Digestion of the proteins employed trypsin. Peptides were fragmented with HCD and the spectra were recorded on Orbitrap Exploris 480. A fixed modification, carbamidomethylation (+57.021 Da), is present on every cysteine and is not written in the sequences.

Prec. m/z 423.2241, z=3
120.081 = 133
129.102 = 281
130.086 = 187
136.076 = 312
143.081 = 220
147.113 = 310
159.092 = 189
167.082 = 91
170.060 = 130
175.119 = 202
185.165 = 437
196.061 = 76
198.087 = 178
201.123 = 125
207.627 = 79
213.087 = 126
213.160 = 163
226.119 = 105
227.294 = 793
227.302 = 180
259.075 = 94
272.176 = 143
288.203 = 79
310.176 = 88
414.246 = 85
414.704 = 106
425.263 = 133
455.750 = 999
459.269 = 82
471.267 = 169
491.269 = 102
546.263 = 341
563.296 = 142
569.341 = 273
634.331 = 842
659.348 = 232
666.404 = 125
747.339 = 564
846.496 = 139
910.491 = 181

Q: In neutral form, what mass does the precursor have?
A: 1266.650 Da [(m/z − 1.00728) × 3].

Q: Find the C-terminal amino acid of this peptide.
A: Arginine (R)

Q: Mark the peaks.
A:
  175.119 y1 +R
  288.203 y2 +L
  425.263 y3 +H
  666.404 y5 +QL
  910.491 y7 +PM[+15.9949]
  455.750 y7 2+
  491.269 y8 2+ +A
  563.296 y10 2+ +GS
  143.081 b2 +AA
  846.496 y7-CH4SO
  459.269 y8-CH4SO 2+
  634.331 parent 2+

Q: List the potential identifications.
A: AAGSAPM[+15.9949]QLHLR 0.99